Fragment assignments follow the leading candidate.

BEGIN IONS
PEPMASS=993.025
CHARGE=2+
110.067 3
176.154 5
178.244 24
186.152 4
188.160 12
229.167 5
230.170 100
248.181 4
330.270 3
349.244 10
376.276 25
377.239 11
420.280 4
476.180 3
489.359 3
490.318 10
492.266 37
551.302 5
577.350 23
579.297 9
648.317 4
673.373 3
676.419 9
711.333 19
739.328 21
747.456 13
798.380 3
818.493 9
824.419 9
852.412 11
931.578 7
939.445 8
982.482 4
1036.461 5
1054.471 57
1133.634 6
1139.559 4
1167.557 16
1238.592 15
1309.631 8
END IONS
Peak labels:
y1 +K(tmt): 376.276
y2 +N: 490.318
y3 +S: 577.350
y4 +V: 676.419
y5 +A: 747.456
y6 +A: 818.493
y7 +L: 931.578
y9 +SD: 1133.634
b1 +(tmt)-F: 377.239
b2 +D: 492.266
b3 +S: 579.297
b4 +C(cam): 739.328
b5 +L: 852.412
b6 +S: 939.445
b7 +D: 1054.471
b8 +L: 1167.557
b9 +A: 1238.592
b10 +A: 1309.631
b7-H2O: 1036.461
a1: 349.244
a3: 551.302
a4: 711.333
a5: 824.419
a8: 1139.559
int. DSC(cam)L: 476.180
whole tag: 230.170
Peptide call: (tmt)-FDSC(cam)LSDLAAVSNK(tmt)
Match confidence: confident, 99%
Not ruled out: none
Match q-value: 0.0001 | Protein match: Conserved oligomeric Golgi complex subunit 4 (COG4, Q9H9E3) | Position in protein: 586-599 | Species: Homo sapiens | Precursor neutral mass: 1984.035 Da | Stretches of unproven order: none

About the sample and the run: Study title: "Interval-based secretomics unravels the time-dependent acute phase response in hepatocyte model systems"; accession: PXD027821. Sample species: Homo sapiens. Cleaved with trypsin. Mass spectrometer used: Q Exactive.